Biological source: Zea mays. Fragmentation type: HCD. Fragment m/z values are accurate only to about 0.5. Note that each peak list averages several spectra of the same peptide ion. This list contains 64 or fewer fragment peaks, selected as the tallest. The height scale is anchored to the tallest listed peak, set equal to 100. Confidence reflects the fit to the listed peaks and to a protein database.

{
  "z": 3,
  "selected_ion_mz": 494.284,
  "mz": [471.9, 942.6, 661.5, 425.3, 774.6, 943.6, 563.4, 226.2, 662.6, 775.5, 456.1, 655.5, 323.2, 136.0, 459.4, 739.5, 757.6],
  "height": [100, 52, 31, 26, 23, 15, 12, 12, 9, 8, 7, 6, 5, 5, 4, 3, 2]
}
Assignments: y8++ 471.9, y8 942.6, y5 661.5, y3 425.3, y6 774.6, y8 13C 943.6, y5 13C 662.6, y6 13C 775.5, y12+++ 456.1, b3-H2O 323.2, y6-NH3 757.6
Ranked matches:
* DPQVVPALVHHLR: 90%
Mods: none | Elemental formula: C67H109N21O17 | Calculated mass: 1479.8310 Da | Intensity explained: 87% | Cleavages seen: 5 of 12